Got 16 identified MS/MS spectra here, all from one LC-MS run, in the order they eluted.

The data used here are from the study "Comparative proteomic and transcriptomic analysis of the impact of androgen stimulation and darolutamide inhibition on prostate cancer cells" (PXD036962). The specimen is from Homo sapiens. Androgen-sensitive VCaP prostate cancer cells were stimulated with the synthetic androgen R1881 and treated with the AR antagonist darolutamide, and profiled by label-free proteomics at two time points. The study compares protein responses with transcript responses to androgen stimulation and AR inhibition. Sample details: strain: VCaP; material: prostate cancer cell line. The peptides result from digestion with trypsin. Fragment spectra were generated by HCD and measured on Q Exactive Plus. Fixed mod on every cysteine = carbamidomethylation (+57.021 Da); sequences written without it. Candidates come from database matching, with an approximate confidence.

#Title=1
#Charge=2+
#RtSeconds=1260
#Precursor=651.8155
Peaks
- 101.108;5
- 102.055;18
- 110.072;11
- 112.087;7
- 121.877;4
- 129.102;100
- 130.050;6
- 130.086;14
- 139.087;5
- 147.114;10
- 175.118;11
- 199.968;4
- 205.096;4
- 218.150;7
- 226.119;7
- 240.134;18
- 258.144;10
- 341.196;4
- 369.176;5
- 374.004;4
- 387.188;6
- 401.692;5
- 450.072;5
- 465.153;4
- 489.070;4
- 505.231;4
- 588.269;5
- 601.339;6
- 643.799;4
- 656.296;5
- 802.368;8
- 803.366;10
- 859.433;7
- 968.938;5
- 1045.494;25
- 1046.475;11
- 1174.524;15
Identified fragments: 175.12 y1+ +R; 601.34 y5+; 859.43 y7+ +EE; 1045.49 y9+ +GE; 1174.52 y10+ +E; 258.14 b2+ +KE; 240.13 b2-H2O+; 101.11 a1+; 102.06 immonium E; 112.09 immonium R-NH3
Best hit: KEGEEEQAINR
Confidence in the match: 0.99
Modifications: none
Monoisotopic mass: 1301.6212 Da
Precursor error: -3.6 ppm
Protein match: HEAT repeat-containing protein 1 (HEATR1, Q9H583)
Protein positions: 1657-1667

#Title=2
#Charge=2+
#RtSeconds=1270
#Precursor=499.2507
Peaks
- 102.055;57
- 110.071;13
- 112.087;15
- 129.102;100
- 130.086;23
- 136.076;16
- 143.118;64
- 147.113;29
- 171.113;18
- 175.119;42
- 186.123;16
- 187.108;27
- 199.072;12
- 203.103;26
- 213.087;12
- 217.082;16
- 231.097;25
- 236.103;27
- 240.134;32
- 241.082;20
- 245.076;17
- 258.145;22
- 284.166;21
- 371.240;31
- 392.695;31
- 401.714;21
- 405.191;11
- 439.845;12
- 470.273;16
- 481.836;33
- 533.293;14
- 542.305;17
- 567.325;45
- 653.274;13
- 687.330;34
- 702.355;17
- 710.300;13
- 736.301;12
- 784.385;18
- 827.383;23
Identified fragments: 147.11 y1+ +K; 827.38 y7+; 171.11 b2+ +AV; 129.10 y1-H2O+; 130.09 y1-NH3+; 405.19 y7-H2O++; 143.12 a2+; 102.06 immonium E; 110.07 immonium H
Best hit: AVEEDGHLK
Confidence in the match: 0.90
Modifications: none
Monoisotopic mass: 996.4876 Da
Precursor error: -0.8 ppm
Protein match: Ubiquitin carboxyl-terminal hydrolase 36 (USP36, Q9P275)
Protein positions: 968-976

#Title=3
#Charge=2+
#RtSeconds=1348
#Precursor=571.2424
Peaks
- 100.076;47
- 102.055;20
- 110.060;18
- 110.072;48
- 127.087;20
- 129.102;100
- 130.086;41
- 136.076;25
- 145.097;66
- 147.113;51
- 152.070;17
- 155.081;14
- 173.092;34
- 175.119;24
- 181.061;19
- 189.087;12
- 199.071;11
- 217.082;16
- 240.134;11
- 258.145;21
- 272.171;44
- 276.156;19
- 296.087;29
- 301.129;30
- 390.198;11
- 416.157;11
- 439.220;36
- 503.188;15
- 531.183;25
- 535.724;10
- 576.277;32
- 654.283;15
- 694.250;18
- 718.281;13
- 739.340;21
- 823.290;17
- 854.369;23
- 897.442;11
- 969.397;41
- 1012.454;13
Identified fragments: 147.11 y1+ +K; 276.16 y2+ +E; 439.22 y3+ +Y; 576.28 y4+ +H; 739.34 y5+ +Y; 854.37 y6+ +D; 969.40 y7+ +D; 535.72 y8++ +T; 173.09 b2+ +AT; 129.10 y1-H2O+; 130.09 y1-NH3+; 258.15 y2-H2O+; 155.08 b2-H2O+; 145.10 a2+; 189.09 int(TD-CO); 199.07 int(TD-H2O); 217.08 int(TD); 301.13 int(YH); 416.16 int(DYH); 531.18 int(DDYH); 102.06 immonium E; 110.07 immonium H; 136.08 immonium Y
Best hit: ATDDYHYEK
Confidence in the match: 0.99
Modifications: none
Monoisotopic mass: 1140.4724 Da
Precursor error: -1.9 ppm
Protein match: Splicing factor C9orf78 (C9orf78, Q9NZ63)
Protein positions: 273-281

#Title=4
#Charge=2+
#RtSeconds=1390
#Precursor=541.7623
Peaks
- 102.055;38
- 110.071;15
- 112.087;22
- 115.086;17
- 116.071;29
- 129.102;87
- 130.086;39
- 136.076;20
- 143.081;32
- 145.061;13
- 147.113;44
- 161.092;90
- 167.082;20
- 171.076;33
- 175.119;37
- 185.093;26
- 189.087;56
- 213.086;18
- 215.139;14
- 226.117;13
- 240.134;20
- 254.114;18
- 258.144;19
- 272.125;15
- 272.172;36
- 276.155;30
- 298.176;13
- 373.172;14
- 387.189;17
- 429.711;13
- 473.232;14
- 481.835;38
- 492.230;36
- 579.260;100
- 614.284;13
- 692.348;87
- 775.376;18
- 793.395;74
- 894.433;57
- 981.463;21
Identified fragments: 147.11 y1+ +K; 276.16 y2+ +E; 492.23 y4+ +SE; 579.26 y5+ +S; 692.35 y6+ +L; 793.40 y7+ +T; 894.43 y8+ +T; 189.09 b2+ +TS; 129.10 y1-H2O+; 130.09 y1-NH3+; 258.14 y2-H2O+; 387.19 y3-H2O+; 775.38 y7-H2O+; 171.08 b2-H2O+; 272.13 b3-H2O+; 373.17 b4-H2O+; 161.09 a2+; 215.14 int(TL); 102.06 immonium E
Best hit: TSTTLSSEEK
Confidence in the match: 0.99
Modifications: none
Monoisotopic mass: 1081.5139 Da
Precursor error: -3.6 ppm
Protein match: Histone-lysine N-methyltransferase NSD2 (NSD2, O96028)
Protein positions: 1208-1217

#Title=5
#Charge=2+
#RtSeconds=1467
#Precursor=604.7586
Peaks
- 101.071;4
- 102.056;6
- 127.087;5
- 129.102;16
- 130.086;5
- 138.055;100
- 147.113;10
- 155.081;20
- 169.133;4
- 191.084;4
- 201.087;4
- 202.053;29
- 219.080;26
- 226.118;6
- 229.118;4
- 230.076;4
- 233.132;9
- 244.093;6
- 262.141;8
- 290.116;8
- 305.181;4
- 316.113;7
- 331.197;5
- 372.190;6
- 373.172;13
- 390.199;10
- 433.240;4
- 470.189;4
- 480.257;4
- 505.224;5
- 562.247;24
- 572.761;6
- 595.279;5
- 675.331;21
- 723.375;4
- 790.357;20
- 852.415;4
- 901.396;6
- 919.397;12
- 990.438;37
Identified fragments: 147.11 y1+ +K; 262.14 y2+ +D; 390.20 y3+ +Q; 505.22 y4+ +D; 562.25 y5+ +G; 675.33 y6+ +L; 790.36 y7+ +D; 919.40 y8+ +E; 990.44 y9+ +A; 219.08 b2+ +AM(ox); 290.12 b3+ +A; 129.10 y1-H2O+; 130.09 y1-NH3+; 372.19 y3-H2O+; 373.17 y3-NH3+; 901.40 y8-H2O+; 155.08 b2-CH4SO+; 226.12 b3-CH4SO+; 470.19 b5-CH4SO+; 191.08 a2+; 572.76 parent-CH4SO++; 201.09 int(AE); 229.12 int(DL); 244.09 int(DQ); 316.11 int(AED); 101.07 immonium Q; 102.06 immonium E
Best hit: AM(ox)AEDLGDQDK
Confidence in the match: 0.99
Modifications: oxidation on M2
Monoisotopic mass: 1207.5027 Da
Precursor error: -0.0 ppm
Protein match: RNA polymerase-associated protein RTF1 homolog (RTF1, Q92541)
Protein positions: 521-531

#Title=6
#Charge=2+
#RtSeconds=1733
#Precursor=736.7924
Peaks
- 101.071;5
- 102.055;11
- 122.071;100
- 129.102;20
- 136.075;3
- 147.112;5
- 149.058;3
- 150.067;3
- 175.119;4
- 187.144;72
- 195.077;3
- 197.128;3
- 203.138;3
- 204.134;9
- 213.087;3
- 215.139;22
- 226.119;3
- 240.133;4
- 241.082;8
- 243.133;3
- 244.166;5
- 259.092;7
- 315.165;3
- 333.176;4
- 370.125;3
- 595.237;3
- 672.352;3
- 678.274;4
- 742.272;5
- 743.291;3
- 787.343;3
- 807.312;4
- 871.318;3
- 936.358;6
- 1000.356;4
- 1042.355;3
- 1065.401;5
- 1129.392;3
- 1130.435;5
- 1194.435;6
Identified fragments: 147.11 y1+ +K; 204.13 y2+ +G; 333.18 y3+ +E; 595.24 y5+ +M(ox)D; 742.27 y6+ +M(ox); 871.32 y7+ +E; 1000.36 y8+ +E; 1129.39 y9+ +E; 215.14 b2+ +TL; 129.10 y1-H2O+; 315.17 y3-H2O+; 678.27 y6-CH4SO+; 807.31 y7-CH4SO+; 936.36 y8-CH4SO+; 1065.40 y9-CH4SO+; 1194.44 y10-CH4SO+; 197.13 b2-H2O+; 187.14 a2+; 102.06 immonium E
Best hit: TLEEEEM(ox)M(ox)DEGK
Confidence in the match: 0.99
Modifications: oxidation on M7 and oxidation on M8
Monoisotopic mass: 1471.5694 Da
Precursor error: +0.5 ppm
Protein match: Mesoderm induction early response protein 3 (MIER3, Q7Z3K6)
Protein positions: 38-49

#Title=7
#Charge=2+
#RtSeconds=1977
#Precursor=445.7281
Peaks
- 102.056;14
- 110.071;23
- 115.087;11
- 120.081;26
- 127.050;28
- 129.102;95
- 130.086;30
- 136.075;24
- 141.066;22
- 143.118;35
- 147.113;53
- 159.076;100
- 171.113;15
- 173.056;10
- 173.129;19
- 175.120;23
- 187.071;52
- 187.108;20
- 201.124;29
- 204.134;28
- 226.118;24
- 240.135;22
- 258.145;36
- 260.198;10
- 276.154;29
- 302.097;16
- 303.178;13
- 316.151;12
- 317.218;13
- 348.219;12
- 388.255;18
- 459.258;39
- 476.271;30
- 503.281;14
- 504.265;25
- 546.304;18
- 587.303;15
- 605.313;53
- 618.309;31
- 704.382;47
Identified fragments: 147.11 y1+ +K; 276.15 y2+ +E; 476.27 y4+ +SI; 605.31 y5+ +E; 704.38 y6+ +V; 187.07 b2+ +DA; 129.10 y1-H2O+; 130.09 y1-NH3+; 587.30 y5-H2O+; 159.08 a2+; 258.15 a3+; 316.15 int(VES); 102.06 immonium E
Best hit: DAVESIEK
Confidence in the match: 0.99
Modifications: none
Monoisotopic mass: 889.4393 Da
Precursor error: +2.7 ppm
Protein match: ER degradation-enhancing alpha-mannosidase-like protein 2 (EDEM2, Q9BV94)
Protein positions: 395-402

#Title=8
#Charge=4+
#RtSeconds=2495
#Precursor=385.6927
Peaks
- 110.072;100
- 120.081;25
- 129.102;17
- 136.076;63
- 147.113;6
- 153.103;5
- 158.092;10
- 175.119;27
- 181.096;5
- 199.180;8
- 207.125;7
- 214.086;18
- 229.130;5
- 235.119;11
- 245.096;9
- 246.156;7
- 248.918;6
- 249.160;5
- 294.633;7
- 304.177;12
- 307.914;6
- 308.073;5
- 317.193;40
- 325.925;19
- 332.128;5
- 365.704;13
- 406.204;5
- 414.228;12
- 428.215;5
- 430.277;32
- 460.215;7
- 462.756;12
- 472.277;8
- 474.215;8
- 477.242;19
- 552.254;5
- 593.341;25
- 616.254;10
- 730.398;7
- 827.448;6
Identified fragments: 175.12 y1+ +R; 246.16 y2+ +A; 317.19 y3+ +A; 430.28 y4+ +L; 593.34 y5+ +Y; 730.40 y6+ +H; 365.70 y6++; 827.45 y7+ +P; 414.23 y7++; 462.76 y8++ +P; 245.10 b2+ +PM(ox); 332.13 b3+ +S; 616.25 b5+ +FH; 474.22 b8++ +PPH; 158.09 y1-NH3+; 229.13 y2-NH3+; 181.10 b2-CH4SO+; 552.25 b5-CH4SO+; 207.13 int(HP-CO); 235.12 int(HP); 110.07 immonium H; 120.08 immonium F; 136.08 immonium Y
Best hit: PM(ox)SFHPPHYLAAR
Confidence in the match: 0.90
Modifications: oxidation on M2
Monoisotopic mass: 1538.7453 Da
Precursor error: -2.3 ppm

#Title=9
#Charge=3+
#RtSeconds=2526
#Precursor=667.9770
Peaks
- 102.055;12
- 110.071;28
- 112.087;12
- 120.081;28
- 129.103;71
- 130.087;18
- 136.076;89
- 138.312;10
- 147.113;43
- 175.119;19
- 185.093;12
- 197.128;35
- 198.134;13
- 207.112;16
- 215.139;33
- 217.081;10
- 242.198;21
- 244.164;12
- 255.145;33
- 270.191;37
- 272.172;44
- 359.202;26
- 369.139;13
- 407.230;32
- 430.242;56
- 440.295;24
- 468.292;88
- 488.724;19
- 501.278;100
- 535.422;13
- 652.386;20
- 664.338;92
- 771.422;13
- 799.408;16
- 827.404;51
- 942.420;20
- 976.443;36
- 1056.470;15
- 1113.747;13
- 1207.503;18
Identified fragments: 175.12 y1+ +R; 272.17 y2+ +P; 359.20 y3+ +S; 430.24 y4+ +A; 501.28 y5+ +A; 664.34 y6+ +Y; 827.40 y7+ +Y; 942.42 y8+ +D; 1056.47 y9+ +N; 270.19 b2+ +RL; 468.29 b4+ +PT; 652.39 b6+ +PS; 799.41 b7+ +M(ox); 255.15 y2-NH3+; 207.11 y4-NH3++; 242.20 a2+; 440.30 a4+; 771.42 a7+; 185.09 int(PS); 112.09 immonium R-NH3; 136.08 immonium Y
Best hit: RLPTPSM(ox)M(ox)NDYYAASPR
Confidence in the match: 0.99
Modifications: oxidation on M7 and oxidation on M8
Monoisotopic mass: 2000.9084 Da
Precursor error: +0.4 ppm
Protein match: Zinc finger protein 638 (ZNF638, Q14966)
Protein positions: 406-422

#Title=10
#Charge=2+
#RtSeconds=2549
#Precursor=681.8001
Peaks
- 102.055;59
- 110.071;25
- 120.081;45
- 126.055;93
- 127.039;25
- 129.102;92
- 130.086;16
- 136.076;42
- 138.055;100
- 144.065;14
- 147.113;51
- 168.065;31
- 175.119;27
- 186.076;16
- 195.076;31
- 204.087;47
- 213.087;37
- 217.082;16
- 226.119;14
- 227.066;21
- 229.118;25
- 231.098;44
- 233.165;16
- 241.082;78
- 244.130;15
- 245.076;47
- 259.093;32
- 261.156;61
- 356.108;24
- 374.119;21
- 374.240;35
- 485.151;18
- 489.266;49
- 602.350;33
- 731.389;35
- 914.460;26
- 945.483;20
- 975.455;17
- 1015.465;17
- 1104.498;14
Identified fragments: 147.11 y1+ +K; 261.16 y2+ +N; 374.24 y3+ +L; 489.27 y4+ +D; 602.35 y5+ +L; 731.39 y6+ +E; 975.46 y8+ +DE; 1104.50 y9+ +E; 259.09 b2+ +EE; 129.10 y1-H2O+; 130.09 y1-NH3+; 244.13 y2-NH3+; 241.08 b2-H2O+; 485.15 b4-H2O+; 102.06 a1+; 231.10 a2+; 356.11 int(EED-H2O); 374.12 int(EED)
Best hit: EEEDEELDLNK
Confidence in the match: 0.99
Modifications: none
Monoisotopic mass: 1361.5834 Da
Precursor error: +1.6 ppm
Protein match: Wings apart-like protein homolog (WAPL, Q7Z5K2)
Protein positions: 1097-1107

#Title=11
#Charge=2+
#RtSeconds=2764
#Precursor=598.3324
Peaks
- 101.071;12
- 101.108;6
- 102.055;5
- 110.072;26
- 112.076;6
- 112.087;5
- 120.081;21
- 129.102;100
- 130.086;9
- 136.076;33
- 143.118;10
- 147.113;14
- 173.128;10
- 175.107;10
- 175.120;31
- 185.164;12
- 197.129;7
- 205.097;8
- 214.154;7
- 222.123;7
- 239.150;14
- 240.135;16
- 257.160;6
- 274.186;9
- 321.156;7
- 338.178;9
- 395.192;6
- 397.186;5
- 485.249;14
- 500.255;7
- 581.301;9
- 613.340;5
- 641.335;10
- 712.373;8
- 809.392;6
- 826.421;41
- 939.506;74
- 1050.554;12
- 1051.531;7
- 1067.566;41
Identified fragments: 175.12 y1+ +R; 338.18 y2+ +Y; 485.25 y3+ +F; 712.37 y5+ +NI; 826.42 y6+ +N; 939.51 y7+ +I; 1067.57 y8+ +Q; 257.16 b2+ +KQ; 321.16 y2-NH3+; 809.39 y6-NH3+; 1050.55 y8-NH3+; 239.15 b2-H2O+; 240.14 b2-NH3+; 581.30 b5-NH3+; 101.11 a1+; 101.07 immonium Q; 112.09 immonium R-NH3; 120.08 immonium F; 136.08 immonium Y
Best hit: KQINNIFYR
Confidence in the match: 0.99
Modifications: none
Monoisotopic mass: 1194.6509 Da
Precursor error: -0.6 ppm
Protein match: Serine/threonine-protein phosphatase 2A 56 kDa regulatory subunit gamma isoform (PPP2R5C, Q13362)
Protein positions: 202-210

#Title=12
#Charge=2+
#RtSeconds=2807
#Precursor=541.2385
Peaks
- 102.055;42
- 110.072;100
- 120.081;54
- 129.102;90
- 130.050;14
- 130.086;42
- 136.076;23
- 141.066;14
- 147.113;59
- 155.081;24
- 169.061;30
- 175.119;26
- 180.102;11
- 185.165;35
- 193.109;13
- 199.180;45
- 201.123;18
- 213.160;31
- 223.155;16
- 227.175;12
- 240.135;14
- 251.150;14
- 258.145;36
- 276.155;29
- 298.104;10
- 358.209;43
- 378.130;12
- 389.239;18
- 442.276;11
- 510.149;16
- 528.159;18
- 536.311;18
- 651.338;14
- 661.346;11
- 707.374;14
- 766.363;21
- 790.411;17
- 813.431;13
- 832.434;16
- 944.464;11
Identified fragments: 147.11 y1+ +K; 276.16 y2+ +E; 389.24 y3+ +L; 536.31 y4+ +F; 651.34 y5+ +D; 766.36 y6+ +D; 129.10 y1-H2O+; 130.09 y1-NH3+; 258.15 y2-H2O+; 169.06 b2-H2O+; 298.10 b3-H2O+; 528.16 b5-H2O+; 102.06 a1+; 378.13 int(DDF); 120.08 immonium F
Best hit: EGEDDFLEK
Confidence in the match: 0.99
Modifications: none
Monoisotopic mass: 1080.4611 Da
Precursor error: +1.2 ppm
Protein match: Methionine synthase (MTR, Q99707)
Protein positions: 476-484

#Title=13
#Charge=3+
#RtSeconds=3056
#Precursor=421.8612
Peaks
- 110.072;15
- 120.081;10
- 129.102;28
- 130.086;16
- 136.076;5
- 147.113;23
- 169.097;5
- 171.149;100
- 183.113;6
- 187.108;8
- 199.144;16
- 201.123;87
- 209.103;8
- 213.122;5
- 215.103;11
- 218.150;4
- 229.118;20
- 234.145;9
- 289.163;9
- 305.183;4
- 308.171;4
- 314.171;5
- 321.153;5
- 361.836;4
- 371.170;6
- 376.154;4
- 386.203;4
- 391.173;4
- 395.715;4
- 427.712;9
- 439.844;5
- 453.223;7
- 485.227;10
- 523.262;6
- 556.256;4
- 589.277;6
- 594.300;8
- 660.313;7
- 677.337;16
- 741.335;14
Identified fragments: 147.11 y1+ +K; 741.34 y6+; 371.17 y6++; 485.23 y8++ +EV; 523.26 b4+; 129.10 y1-H2O+; 130.09 y1-NH3+; 120.08 immonium F
Best hit: FFEVFDNSMK
Confidence in the match: 0.90
Modifications: none
Monoisotopic mass: 1262.5642 Da
Precursor error: -1.9 ppm
Protein match: Transformation/transcription domain-associated protein (TRRAP, Q9Y4A5)
Protein positions: 2458-2467

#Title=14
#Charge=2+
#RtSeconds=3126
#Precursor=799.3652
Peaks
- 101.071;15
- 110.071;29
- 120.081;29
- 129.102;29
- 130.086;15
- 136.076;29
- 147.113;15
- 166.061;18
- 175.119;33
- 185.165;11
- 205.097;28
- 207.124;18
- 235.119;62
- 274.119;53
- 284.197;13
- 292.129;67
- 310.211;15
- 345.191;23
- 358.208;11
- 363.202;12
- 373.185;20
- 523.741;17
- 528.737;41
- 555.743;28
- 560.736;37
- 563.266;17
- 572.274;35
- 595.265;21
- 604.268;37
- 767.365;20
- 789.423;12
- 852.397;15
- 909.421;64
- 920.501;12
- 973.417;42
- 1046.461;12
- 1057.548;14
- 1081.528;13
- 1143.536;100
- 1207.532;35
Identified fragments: 175.12 y1+ +R; 973.42 y9+; 555.74 y10++ +H; 1207.53 y11+ +P; 604.27 y11++; 205.10 b2+ +FG; 292.13 b3+ +S; 852.40 y8-CH4SO+; 909.42 y9-CH4SO+; 523.74 y10-CH4SO++; 1143.54 y11-CH4SO+; 572.27 y11-CH4SO++; 595.27 y11-H2O++; 274.12 b3-H2O+; 373.19 b4-H2O+; 767.37 parent-CH4SO++; 110.07 immonium H; 120.08 immonium F
Best hit: FGSVPHGGFGM(ox)GFER
Confidence in the match: 0.90
Modifications: oxidation on M11
Monoisotopic mass: 1596.7143 Da
Precursor error: +0.9 ppm
Protein match: Asparaginyl-tRNA synthetase (NARS2, Q96I59)
Protein positions: 437-451

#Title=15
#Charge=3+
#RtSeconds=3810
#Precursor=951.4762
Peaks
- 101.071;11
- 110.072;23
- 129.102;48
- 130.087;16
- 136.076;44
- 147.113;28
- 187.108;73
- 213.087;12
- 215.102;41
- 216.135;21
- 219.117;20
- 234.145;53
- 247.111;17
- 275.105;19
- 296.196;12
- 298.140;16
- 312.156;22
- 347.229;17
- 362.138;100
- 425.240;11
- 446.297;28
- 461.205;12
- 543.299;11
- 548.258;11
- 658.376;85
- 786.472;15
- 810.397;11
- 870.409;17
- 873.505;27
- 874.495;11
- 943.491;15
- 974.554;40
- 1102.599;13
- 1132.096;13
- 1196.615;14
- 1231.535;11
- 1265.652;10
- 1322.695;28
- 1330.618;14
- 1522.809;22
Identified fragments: 147.11 y1+ +K; 234.15 y2+ +S; 347.23 y3+ +L; 446.30 y4+ +V; 658.38 y6+ +PD; 786.47 y7+ +K; 873.51 y8+ +S; 974.55 y9+ +T; 1322.70 y12+ +GYQ; 1522.81 y14+ +SL; 1132.10 y20++; 1196.62 y21++ +E; 215.10 b2+ +DV; 362.14 b3+ +M(ox); 461.21 b4+ +V; 1231.54 b10+; 1330.62 b11+ +V; 129.10 y1-H2O+; 130.09 y1-NH3+; 216.14 y2-H2O+; 543.30 y10-NH3++; 298.14 b3-CH4SO+; 187.11 a2+; 213.09 int(PD); 219.12 int(VM(ox)-CO); 247.11 int(VM(ox)); 312.16 int(PDV); 425.24 int(PDVL); 101.07 immonium Q; 110.07 immonium H; 136.08 immonium Y
Best hit: DVM(ox)VENYNHLVSLGYQTSKPDVLSK
Confidence in the match: 0.99
Modifications: oxidation on M3
Monoisotopic mass: 2851.4062 Da
Precursor error: +0.2 ppm
Protein match: Zinc finger protein 614 (ZNF614, Q8N883)
Protein positions: 35-59

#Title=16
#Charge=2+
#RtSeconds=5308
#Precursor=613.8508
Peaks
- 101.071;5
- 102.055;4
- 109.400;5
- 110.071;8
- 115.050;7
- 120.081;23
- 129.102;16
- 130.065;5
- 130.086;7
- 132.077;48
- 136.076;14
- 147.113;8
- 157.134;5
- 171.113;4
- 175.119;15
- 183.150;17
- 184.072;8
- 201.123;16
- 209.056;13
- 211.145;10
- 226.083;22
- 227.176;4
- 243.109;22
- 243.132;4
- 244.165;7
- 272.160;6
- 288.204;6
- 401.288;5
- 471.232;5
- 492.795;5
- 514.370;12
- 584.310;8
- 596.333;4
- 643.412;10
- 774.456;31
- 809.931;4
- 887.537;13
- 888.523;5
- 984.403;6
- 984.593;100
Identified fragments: 175.12 y1+ +R; 288.20 y2+ +L; 401.29 y3+ +L; 514.37 y4+ +L; 643.41 y5+ +E; 774.46 y6+ +M; 887.54 y7+ +L; 984.59 y8+ +P; 492.80 y8++; 243.11 b2+ +NQ; 226.08 b2-NH3+; 183.15 int(PL-CO); 211.15 int(PL); 227.18 int(LL); 243.13 int(EL); 584.31 int(PLMEL); 101.07 immonium Q; 102.06 immonium E
Best hit: NQPLMELLLR
Confidence in the match: 0.99
Modifications: none
Monoisotopic mass: 1225.6853 Da
Precursor error: +1.4 ppm
Protein match: NF-kappa-B inhibitor epsilon (NFKBIE, O00221)
Protein positions: 382-391